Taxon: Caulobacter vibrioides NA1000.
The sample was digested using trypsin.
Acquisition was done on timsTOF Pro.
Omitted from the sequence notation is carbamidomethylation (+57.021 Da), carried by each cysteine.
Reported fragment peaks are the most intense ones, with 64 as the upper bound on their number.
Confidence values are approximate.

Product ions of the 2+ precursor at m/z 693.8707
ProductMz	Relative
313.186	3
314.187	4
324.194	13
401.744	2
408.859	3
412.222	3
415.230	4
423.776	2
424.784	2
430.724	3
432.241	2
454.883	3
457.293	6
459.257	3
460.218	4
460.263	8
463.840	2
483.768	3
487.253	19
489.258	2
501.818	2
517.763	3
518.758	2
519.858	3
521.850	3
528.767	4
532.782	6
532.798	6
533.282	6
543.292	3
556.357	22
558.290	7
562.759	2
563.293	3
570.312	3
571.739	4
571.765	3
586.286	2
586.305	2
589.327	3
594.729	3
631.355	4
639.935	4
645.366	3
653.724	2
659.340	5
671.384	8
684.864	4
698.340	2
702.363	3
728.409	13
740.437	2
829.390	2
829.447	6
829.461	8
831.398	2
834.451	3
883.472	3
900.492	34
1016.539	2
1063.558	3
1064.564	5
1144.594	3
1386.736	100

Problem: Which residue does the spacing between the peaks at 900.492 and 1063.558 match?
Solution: Gap: 163.066 | Match: tyrosine (Y) | Residue mass: 163.063

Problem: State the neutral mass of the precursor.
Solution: M = (m/z − 1.00728) × 2 = 1385.727 Da.

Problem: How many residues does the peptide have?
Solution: A total of 13 residues.

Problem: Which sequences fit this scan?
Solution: [-17.0265]-QVLYATGDVGRPK
P(correct): 0.99

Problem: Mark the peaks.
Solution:
- b3, 324.194
- y8(2+), 415.230
- y4, 457.293
- a4, 459.257
- b4, 487.253
- y5, 556.357
- b5, 558.290
- b11-H2O(2+), 563.293
- b6, 659.340
- y6, 671.384
- precursor-H2O(2+), 684.864
- b7-H2O, 698.340
- y7, 728.409
- y8, 829.447
- b8, 831.398
- y9-NH3, 883.472
- y9, 900.492
- y10, 1063.558
- precursor, 1386.736

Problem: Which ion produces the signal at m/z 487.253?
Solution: m/z 487.253 is b4: the first 4 residues (QVLY), charge 1+.

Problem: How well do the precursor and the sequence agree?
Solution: Error in ppm: -2.5 (calculated m/z 693.8724).

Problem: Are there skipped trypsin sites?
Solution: None present.

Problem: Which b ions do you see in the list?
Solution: b3, b4, b5, b6 and b8.